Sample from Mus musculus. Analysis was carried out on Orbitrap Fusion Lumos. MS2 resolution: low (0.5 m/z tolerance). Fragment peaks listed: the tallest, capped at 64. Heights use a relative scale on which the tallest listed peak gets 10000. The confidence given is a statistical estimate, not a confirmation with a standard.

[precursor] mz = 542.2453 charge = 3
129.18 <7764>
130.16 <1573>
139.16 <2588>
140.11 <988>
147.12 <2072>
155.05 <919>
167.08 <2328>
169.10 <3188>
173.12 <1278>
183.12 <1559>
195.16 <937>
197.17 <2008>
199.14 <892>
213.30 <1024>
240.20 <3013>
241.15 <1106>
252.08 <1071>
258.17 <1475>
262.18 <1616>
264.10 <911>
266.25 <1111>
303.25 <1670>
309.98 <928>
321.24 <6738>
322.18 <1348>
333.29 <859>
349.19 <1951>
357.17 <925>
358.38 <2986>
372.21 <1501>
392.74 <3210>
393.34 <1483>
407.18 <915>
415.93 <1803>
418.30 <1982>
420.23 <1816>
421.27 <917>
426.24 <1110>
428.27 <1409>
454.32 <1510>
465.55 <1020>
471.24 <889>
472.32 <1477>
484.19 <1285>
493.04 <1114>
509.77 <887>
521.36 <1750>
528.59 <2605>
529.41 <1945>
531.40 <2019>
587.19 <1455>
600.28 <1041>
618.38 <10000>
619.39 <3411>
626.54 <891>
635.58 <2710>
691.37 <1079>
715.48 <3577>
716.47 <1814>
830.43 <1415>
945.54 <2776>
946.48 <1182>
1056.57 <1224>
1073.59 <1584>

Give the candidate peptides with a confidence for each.
KEPVQDDS(+79.97)DLDRK - high

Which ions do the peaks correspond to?
147.12 [y1], 303.25 [y2], 418.30 [y3], 531.40 [y4], 258.17 [b2], 454.32 [b4], 349.19 [b6++], 129.18 [y1-H2O], 358.38 [y6-H3PO4++], 830.43 [y7-H3PO4], 415.93 [y7-H3PO4++], 240.20 [b2-H2O], 407.18 [y6++ or b7++], 635.58 [y11-H3PO4++ or y10++], 509.77 [precursor-H3PO4+++]

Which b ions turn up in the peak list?
b2, b4 and b6.